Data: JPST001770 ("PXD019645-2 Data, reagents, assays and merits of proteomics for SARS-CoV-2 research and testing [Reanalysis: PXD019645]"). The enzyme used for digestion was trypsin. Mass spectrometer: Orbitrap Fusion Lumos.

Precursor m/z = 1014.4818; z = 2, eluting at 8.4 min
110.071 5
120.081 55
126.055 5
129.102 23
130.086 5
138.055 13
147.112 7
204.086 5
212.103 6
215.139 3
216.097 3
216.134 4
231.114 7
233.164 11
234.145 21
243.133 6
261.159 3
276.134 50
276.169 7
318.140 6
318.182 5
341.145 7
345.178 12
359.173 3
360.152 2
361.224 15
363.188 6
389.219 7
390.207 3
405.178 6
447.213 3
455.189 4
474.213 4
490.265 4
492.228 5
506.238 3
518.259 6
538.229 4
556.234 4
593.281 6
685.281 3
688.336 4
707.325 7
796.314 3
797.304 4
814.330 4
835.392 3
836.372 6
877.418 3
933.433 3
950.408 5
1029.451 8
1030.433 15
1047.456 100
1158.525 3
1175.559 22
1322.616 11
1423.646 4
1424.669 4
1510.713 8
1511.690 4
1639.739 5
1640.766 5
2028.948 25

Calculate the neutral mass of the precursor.
Subtract 1.00728 from the m/z and multiply the result by 2: 2026.949 Da.

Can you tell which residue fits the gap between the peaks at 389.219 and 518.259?
Delta = 129.040; match: glutamate (E) (residue mass 129.043).

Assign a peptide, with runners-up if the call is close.
AGFIESTFKPNENTEESK
Confidence in the match: firm

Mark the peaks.
120.08 F immonium; 129.10 y1-H2O; 130.09 y1-NH3; 147.11 y1; 212.10 internal PN; 215.14 internal IE-CO; 216.10 internal NT; 216.13 y2-H2O; 233.16 internal FI-CO; 234.15 y2; 243.13 internal IE; 261.16 internal FI; 276.13 b3; 276.17 internal FK; 318.18 internal GFI; 341.15 internal PNE; 345.18 y3-H2O; 361.22 a4; 363.19 y3; 389.22 b4; 455.19 internal PNEN; 474.21 y4-H2O; 490.27 a5; 492.23 y4; 518.26 b5; 556.23 internal PNENT; 593.28 y5; 685.28 internal PNENTE; 688.34 b7-H2O; 707.33 y6; 835.39 b8-H2O; 836.37 y7; 950.41 y8; 1029.45 y9-H2O; 1030.43 y9-NH3; 1047.46 y9; 1158.53 y10-NH3; 1175.56 y10; 1322.62 y11; 1423.65 y12; 1510.71 y13; 1639.74 y14